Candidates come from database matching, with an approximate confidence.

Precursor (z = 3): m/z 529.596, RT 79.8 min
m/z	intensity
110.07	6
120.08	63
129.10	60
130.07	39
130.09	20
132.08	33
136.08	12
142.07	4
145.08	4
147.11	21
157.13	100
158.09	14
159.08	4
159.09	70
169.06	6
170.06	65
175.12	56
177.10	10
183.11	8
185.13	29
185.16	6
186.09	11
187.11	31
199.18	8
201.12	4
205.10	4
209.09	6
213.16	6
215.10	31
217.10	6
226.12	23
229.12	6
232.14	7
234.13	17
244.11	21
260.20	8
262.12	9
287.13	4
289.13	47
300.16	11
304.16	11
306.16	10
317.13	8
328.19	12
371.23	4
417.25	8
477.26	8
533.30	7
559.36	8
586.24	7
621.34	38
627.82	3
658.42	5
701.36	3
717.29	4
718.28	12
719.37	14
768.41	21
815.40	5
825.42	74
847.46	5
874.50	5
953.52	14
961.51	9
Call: WFNADKGFGFIER
Posterior probability: 65%
Runners-up: WFNGEKGFGFIER (35%)
The evidence is split between these peptides.
Observed mass: 1585.766 Da
Ion assignments for the first candidate: 825.42 y7; 159.09 immonium W; 120.08 immonium F; 175.12 y1; 621.34 y5; 768.41 y6; 953.52 y8; 158.09 y1-NH3; 304.16 y2; 306.16 a2; 262.12 internal GFG; 477.26 y8^2; 417.25 y3; 287.13 y2-NH3

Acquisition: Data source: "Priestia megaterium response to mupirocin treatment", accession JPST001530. Sampled organism(s): Priestia megaterium NBRC 15308 = ATCC 14581. The sample: strain: NBRC 15308 (ATCC 14581). Proteins were cut into peptides with trypsin. MS/MS acquired on Q Exactive.